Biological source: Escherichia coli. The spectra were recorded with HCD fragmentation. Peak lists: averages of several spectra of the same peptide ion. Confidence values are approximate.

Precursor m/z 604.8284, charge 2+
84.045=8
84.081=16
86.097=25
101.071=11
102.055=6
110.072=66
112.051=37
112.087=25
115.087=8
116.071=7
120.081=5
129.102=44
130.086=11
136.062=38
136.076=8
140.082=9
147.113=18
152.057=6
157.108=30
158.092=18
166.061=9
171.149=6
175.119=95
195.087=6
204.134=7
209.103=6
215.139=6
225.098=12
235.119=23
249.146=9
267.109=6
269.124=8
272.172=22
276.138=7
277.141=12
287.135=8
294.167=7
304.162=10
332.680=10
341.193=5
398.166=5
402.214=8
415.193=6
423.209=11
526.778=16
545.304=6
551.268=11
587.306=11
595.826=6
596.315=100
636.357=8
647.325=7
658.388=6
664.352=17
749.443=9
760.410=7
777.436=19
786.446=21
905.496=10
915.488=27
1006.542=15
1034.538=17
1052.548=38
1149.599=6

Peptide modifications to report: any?
The answer is no.

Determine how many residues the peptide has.
Residue count: 9.

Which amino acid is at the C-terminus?
Arginine, written R.

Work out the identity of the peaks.
immonium E-H2O = 84.045, immonium L/I = 86.097, immonium Q = 101.071, immonium E = 102.055, immonium H = 110.072, immonium R-NH3 = 112.087, y1-H2O = 157.108, y1-NH3 = 158.092, y1 = 175.119, internal HE = 267.109, b4²⁺ = 276.138, b2-NH3 = 277.141, y2-NH3 = 287.135, b2 = 294.167, y2 = 304.162, b5²⁺ = 332.680, y3-NH3 = 415.193, b3 = 423.209, y8²⁺ = 526.778, y4 = 545.304, b4 = 551.268, parent-H2O²⁺ = 595.826, parent-NH3²⁺ = 596.315, a5 = 636.357, b5-NH3 = 647.325, y5 = 658.388, b5 = 664.352, a6 = 749.443, b6-NH3 = 760.410, b6 = 777.436, y6 = 786.446, b7 = 905.496, y7 = 915.488, a8 = 1006.542, b8 = 1034.538, y8 = 1052.548

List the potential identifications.
#1 RHEQLLQER (0.99)